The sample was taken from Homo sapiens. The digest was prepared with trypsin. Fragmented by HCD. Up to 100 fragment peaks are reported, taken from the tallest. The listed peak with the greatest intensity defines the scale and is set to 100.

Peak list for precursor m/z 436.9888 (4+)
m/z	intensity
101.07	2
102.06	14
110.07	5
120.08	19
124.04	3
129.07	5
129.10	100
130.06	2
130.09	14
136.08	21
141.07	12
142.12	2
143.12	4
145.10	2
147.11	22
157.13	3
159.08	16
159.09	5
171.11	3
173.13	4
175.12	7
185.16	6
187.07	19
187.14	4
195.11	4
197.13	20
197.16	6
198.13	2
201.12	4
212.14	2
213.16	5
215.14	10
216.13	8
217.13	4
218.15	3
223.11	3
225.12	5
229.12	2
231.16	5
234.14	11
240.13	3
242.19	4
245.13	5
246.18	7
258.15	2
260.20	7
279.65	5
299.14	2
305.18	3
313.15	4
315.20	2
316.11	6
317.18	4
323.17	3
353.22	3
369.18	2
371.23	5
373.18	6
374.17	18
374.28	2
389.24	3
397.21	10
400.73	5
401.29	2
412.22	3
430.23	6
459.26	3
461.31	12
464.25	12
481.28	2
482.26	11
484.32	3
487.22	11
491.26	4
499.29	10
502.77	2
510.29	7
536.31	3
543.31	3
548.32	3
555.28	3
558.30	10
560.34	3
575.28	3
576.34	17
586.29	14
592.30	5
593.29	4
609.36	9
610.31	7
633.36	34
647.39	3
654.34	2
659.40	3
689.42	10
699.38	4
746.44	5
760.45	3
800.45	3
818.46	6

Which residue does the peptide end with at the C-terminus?
Lysine, symbol K.

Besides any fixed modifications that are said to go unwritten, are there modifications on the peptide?
The answer is no.

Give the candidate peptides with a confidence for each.
1. ELKEQLGEEIDSKVK, probability 0.99

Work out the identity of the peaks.
147.11: y1; 246.18: y2; 374.28: y3; 461.31: y4; 231.16: y4^2; 576.34: y5; 689.42: y6; 818.46: y7; 502.77: y9^2; 371.23: b3; 464.25: b8^2; 129.10: y1-18; 130.09: y1-17; 800.45: y7-18; 400.73: y7-18^2; 225.12: b2-18; 353.22: b3-18; 482.26: b4-18; 610.31: b5-18; 102.06: a1; 215.14: a2; 315.20: int. SKV; 316.11: int. GEE; 430.23: int. DSKV; 499.29: int. LKEQ; 101.07: imm. Q

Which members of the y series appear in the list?
y1, y2, y3, y4, y5, y6, y7 and y9.

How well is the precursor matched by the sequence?
m/z (calc) = 436.9886; error = +0.4 ppm.